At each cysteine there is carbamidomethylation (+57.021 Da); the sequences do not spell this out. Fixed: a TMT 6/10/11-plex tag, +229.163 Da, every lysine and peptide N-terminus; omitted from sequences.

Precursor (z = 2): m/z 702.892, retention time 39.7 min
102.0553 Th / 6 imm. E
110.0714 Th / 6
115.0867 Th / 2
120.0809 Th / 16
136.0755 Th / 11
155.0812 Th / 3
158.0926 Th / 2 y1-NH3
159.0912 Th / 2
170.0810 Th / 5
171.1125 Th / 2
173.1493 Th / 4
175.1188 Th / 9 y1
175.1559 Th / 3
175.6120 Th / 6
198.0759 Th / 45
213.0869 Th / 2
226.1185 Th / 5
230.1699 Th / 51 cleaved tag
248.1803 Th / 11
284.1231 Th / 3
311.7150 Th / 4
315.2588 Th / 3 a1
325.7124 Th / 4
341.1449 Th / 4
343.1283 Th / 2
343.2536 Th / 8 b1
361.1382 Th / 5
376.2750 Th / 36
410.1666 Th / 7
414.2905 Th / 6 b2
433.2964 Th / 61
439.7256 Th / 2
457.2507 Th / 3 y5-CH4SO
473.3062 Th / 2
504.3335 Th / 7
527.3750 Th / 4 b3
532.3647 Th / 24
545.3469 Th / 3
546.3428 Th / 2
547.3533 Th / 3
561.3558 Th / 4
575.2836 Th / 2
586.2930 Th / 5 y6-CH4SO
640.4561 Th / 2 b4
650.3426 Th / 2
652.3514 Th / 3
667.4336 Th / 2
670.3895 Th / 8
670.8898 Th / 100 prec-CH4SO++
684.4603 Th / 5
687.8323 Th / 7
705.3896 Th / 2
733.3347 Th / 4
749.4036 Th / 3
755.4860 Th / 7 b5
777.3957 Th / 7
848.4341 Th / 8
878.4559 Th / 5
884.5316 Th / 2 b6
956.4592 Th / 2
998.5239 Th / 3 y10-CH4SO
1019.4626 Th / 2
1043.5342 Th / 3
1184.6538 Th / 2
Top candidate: LAILDEAGM(ox)AR (moderate)
Precursor neutral mass: 1403.769 Da

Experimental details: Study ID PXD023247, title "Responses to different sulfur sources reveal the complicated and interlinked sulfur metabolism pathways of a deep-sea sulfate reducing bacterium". The sample comes from Oceanidesulfovibrio marinus. The sample: run type: fraction series; strain: CS1; material: cells. The protein sample was treated with trypsin for digestion. Acquisition details: instrument Q Exactive Plus, fragmentation HCD.